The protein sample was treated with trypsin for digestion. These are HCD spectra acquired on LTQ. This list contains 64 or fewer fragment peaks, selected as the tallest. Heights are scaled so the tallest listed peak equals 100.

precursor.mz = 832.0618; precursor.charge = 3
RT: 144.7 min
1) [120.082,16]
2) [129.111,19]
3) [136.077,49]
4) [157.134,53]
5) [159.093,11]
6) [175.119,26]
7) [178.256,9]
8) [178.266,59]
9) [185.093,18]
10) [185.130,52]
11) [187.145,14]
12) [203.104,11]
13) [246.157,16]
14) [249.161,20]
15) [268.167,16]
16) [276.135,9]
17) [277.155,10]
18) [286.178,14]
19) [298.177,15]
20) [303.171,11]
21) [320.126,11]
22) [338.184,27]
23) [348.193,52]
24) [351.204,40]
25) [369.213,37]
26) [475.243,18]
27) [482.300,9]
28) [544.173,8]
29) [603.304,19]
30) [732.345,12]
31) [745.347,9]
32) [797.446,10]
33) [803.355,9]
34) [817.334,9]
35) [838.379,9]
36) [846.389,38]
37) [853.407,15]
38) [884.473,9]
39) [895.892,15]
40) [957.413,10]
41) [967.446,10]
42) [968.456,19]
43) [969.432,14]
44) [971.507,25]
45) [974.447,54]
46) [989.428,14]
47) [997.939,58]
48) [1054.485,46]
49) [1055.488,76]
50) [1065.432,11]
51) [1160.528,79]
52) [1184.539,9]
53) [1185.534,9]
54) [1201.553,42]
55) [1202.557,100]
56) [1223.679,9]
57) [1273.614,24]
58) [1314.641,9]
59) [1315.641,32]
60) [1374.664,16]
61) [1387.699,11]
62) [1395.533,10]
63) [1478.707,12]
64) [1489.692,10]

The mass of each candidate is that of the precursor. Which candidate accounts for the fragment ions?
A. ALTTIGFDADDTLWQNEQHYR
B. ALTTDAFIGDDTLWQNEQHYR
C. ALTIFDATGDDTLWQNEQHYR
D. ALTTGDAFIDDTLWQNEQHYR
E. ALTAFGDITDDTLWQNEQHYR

A

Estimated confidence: near certain
Fragment matches: 120.082 = imm(F); 136.077 = imm(Y); 157.134 = a2; 159.093 = imm(W); 175.119 = y1; 185.093 = int TT-H2O; 185.130 = b2; 203.104 = int TT; 268.167 = b3-H2O; 286.178 = b3; 320.126 = int GFD; 338.184 = y2; 369.213 = b4-H2O; 475.243 = y3; 482.300 = b5-H2O; 603.304 = y4; 732.345 = y5; 745.347 = y11^2; 838.379 = y13^2; 846.389 = y6; 895.892 = y14^2; 957.413 = y7-NH3; 969.432 = y15^2; 974.447 = y7; 989.428 = y16-NH3^2; 997.939 = y16^2; 1054.485 = y17^2; 1160.528 = y8; 1273.614 = y9; 1374.664 = y10; 1489.692 = y11